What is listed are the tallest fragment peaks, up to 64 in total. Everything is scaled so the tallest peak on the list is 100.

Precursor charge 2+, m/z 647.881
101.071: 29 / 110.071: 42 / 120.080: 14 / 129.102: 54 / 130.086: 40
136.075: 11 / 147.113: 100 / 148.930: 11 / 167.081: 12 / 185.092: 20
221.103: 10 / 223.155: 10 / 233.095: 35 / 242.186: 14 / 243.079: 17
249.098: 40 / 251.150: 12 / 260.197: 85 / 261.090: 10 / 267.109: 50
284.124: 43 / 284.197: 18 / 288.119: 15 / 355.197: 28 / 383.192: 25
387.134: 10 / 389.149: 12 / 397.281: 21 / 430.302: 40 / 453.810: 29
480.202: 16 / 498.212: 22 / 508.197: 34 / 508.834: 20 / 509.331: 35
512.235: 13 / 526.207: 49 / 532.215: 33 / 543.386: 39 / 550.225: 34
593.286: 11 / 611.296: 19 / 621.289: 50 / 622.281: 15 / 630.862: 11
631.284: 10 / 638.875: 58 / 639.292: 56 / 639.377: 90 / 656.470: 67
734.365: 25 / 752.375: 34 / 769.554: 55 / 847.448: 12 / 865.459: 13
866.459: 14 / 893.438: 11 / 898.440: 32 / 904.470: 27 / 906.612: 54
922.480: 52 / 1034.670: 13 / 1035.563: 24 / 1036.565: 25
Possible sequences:
  EMQHIILGILK (prob. 99%)
PTMs: none
Monoisotopic mass: 1293.7479 Da
Share of listed intensity explained: 72%
Cleavages seen: 9 of 10
Measured neutral mass: 1293.747 Da
Fragment ions: imm(Q) at 101.07; imm(H) at 110.07; y1-H2O at 129.10; y1-NH3 at 130.09; y1 at 147.11; internal-HI-CO at 223.16; a2 at 233.10; y2-H2O at 242.19; b2-H2O at 243.08; internal-HI at 251.15; y2 at 260.20; b2 at 261.09; internal-ILG at 284.20; b3 at 389.15; internal-IILG at 397.28; y4 at 430.30; y8++ at 453.81; a4 at 498.21; b4-H2O at 508.20; y9-NH3++ at 509.33; b4 at 526.21; y5 at 543.39; a5 at 611.30; precursor-H2O++ at 638.88; b5 at 639.29; precursor-H2O++ isotope at 639.38; y6 at 656.47; b6-H2O at 734.37; b6 at 752.38; y7 at 769.55; b7-H2O at 847.45; b7 at 865.46; b7 isotope at 866.46; b8-H2O at 904.47; y8 at 906.61; b8 at 922.48; y9 at 1034.67; b9 at 1035.56; b9 isotope at 1036.57

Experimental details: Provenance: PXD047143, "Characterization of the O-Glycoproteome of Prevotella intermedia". Sample origin: Prevotella intermedia ATCC 25611 = DSM 20706. Experimental condition: strain: ATCC 25611. The proteins had been digested by trypsin. Which instrument? Orbitrap Fusion Lumos.